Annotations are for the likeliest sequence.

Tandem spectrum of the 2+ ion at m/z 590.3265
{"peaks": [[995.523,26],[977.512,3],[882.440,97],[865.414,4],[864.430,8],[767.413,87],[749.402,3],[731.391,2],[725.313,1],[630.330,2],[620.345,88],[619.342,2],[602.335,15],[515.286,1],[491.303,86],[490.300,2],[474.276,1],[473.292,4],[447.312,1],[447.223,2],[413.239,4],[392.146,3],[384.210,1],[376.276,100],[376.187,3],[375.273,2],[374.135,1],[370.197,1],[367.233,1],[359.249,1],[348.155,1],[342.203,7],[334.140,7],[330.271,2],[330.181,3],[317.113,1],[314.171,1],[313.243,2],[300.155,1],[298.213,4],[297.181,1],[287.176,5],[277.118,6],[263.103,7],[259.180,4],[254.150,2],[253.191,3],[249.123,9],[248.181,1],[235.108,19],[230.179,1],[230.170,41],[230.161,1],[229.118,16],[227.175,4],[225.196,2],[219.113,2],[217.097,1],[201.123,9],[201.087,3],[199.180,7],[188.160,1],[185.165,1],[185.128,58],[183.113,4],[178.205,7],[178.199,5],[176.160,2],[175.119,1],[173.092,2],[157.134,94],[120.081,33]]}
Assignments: y1 376.28, y2 491.30, y3 620.35, y4 767.41, y4²⁺ 384.21, y5 882.44, y6 995.52, b2 185.13, b3 298.21, b4 413.24, y1-NH3 359.25, y2-H2O 473.29, y2-NH3 474.28, y3-H2O 602.34, y4-H2O 749.40, y5-H2O 864.43, y5-NH3 865.41, y6-H2O 977.51, a2 157.13, internal LL-CO 199.18, internal LD-CO 201.12, internal LL 227.18, internal LD 229.12, internal DF-CO 235.11, internal FE-CO 249.12, internal DF 263.10, internal FE 277.12, internal LLD 342.20, internal DFE-H2O 374.14, internal LDF 376.19, internal DFE 392.15, immonium F 120.08, tag ion 230.17
Top hit: ALLDFEDK(tmt)
Match probability: 0.99
Molecular formula: C51[13C]4H87N10[15N]O17; Mass error: -0.1 ppm; Source protein: Major vault protein (Mvp, Q9EQK5); Protein positions: 125-132; Organism: Mus musculus; Order not fixed by the main ion series: A1-L2

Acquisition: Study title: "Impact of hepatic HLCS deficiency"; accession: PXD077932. organism=Mus musculus. Sample details: run type: fraction series; material: liver; genotype: Hlcs floxed; time: 24 h fasted; tmt mix: eGFP-injected control and iCre-injected Hlcs liver knockout; fraction: 19. Cleavage enzyme: trypsin. Fragment spectra were generated by HCD and measured on Orbitrap Fusion Lumos.